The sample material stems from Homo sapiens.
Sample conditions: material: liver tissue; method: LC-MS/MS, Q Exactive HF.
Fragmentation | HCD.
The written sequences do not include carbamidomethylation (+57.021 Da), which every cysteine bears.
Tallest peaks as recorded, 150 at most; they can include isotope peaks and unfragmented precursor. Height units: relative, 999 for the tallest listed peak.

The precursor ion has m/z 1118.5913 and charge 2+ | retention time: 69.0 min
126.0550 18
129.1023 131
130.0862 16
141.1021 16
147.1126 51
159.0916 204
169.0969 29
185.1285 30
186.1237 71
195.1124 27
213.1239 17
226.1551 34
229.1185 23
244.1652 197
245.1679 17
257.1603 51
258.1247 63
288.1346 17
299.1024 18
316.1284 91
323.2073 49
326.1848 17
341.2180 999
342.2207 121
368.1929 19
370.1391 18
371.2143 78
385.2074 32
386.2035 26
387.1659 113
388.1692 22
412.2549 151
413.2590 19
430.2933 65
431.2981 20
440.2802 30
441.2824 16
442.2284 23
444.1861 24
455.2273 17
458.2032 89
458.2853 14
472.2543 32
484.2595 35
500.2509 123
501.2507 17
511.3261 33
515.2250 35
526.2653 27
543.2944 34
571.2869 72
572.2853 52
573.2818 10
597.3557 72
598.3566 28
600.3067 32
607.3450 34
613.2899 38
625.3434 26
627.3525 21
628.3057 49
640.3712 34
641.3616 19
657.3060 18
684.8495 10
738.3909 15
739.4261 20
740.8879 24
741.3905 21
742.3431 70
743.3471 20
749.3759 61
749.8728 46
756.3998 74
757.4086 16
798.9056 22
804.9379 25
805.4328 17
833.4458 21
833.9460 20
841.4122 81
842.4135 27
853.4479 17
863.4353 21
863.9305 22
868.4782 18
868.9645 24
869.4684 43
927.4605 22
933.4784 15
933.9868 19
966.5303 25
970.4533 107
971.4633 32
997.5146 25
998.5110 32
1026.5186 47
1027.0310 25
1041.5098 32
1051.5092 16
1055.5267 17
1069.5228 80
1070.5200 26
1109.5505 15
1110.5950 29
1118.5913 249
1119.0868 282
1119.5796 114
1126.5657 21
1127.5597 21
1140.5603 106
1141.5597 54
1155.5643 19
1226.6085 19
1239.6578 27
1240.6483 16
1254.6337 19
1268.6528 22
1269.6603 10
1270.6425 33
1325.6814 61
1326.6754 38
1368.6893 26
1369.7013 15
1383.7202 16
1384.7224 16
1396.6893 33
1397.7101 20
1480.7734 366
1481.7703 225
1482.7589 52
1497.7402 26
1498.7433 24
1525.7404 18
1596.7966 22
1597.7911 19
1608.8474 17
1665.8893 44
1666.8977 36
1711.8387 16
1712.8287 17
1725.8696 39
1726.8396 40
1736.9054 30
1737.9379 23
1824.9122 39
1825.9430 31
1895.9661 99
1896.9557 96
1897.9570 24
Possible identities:
1. IAWEAGKPLCIEEVEVAPPK	0.99
PTMs: only the fixed ones
Elemental formula: C102H162N24O30S
Precursor error: +3.2 ppm
Share of listed intensity explained: 77%
Observed mass: 2235.168 Da
Order not shown by the fragments: I1-A2
Marked peaks: 129.1023 y1-H2O; 130.0862 y1-NH3; 141.1021 int. AP-CO; 147.1126 y1; 159.0916 Imm-W; 169.0969 int. AP; 185.1285 b2; 186.1237 int. GK; 195.1124 int. PP; 226.1551 y2-H2O; 229.1185 int. EV; 244.1652 y2; 245.1679 y2 13C; 257.1603 int. AGK; 258.1247 int. AW; 288.1346 int. WE-CO; 316.1284 int. WE; 323.2073 y3-H2O; 341.2180 y3; 342.2207 y3 13C; 371.2143 b3; 386.2035 int. EAGK; 387.1659 int. AWE; 388.1692 int. AWE 13C; 412.2549 y4; 413.2590 y4 13C; 444.1861 int. WEAG; 458.2032 int. AWEA; 472.2543 a4; 484.2595 int. PLCI; 500.2509 b4; 501.2507 b4 13C; 511.3261 y5; 543.2944 a5; 571.2869 b5; 572.2853 b5 13C; 628.3057 b6; 640.3712 y6; 684.8495 b12(2+); 738.3909 b7-H2O; 739.4261 y7; 740.8879 y13(2+); 741.3905 y13(2+) 13C; 742.3431 int. PLCIEE; 743.3471 int. PLCIEE 13C; 749.3759 b13(2+); 749.8728 b13(2+) 13C; 756.3998 b7; 757.4086 b7 13C; 798.9056 b14(2+); 804.9379 y14(2+); 805.4328 y14(2+) 13C; 833.4458 y15(2+); 833.9460 y15(2+) 13C; 853.4479 b8; 863.4353 b15(2+); 863.9305 b15(2+) 13C; 868.4782 y8; 868.9645 y16(2+); 869.4684 y16(2+) 13C; 933.4784 y17(2+); 933.9868 y17(2+) 13C; 966.5303 b9; 997.5146 y9; 998.5110 y9 13C; 1026.5186 y18(2+); 1109.5505 b10-NH3; 1110.5950 y10; 1118.5913 parent(2+); 1119.0868 parent(2+) 13C; 1119.5796 parent(2+) 13C2; 1126.5657 b10; 1127.5597 b10 13C; 1239.6578 b11; 1270.6425 y11; 1368.6893 b12; 1369.7013 b12 13C; 1383.7202 y12; 1384.7224 y12 13C; 1480.7734 y13; 1481.7703 y13 13C; 1497.7402 b13; 1498.7433 b13 13C; 1596.7966 b14; 1597.7911 b14 13C; 1608.8474 y14; 1665.8893 y15; 1666.8977 y15 13C; 1725.8696 b15; 1736.9054 y16; 1824.9122 b16; 1895.9661 b17; 1896.9557 b17 13C; 1897.9570 b17 13C2